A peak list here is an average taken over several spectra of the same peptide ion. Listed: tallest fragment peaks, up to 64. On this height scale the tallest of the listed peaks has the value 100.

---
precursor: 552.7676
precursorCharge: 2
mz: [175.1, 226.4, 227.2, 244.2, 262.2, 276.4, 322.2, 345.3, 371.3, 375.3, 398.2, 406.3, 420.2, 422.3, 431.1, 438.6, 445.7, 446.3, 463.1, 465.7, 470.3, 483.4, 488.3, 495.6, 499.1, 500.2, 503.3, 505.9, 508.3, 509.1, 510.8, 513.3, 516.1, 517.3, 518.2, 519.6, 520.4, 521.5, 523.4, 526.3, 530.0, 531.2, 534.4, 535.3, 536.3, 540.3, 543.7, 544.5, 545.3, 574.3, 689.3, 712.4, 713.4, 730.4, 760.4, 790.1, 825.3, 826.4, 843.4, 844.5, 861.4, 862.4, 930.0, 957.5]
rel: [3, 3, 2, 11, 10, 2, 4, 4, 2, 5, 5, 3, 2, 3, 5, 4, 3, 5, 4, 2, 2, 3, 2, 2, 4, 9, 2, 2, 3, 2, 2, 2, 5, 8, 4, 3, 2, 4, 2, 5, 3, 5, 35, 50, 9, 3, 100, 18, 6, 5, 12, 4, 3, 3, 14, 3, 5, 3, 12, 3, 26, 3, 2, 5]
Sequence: DQTADQAISR
Confidence: 99%
Molecular formula: C43H73N15O19
Monoisotopic mass: 1103.5207 Da
Bond coverage: 8 of 9
Fragment matches:
- y1 +R, 175.1
- y2 +S, 262.2
- y3 +I, 375.3
- y4 +A, 446.3
- y5 +Q, 574.3
- y6 +D, 689.3
- y7 +A, 760.4
- y8 +T, 861.4
- b2 +DQ, 244.2
- b5 +TAD, 531.2
- b7 +QA, 730.4
- b8 +I, 843.4
- b4-H2O, 398.2
- b5-H2O, 513.3
- b8-H2O, 825.3
- precursor-H2O 2+, 543.7
- y8 M+1, 862.4

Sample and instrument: Organism: Schizosaccharomyces pombe. Fragmentation method: CID. MS2 resolution: low (0.5 m/z tolerance).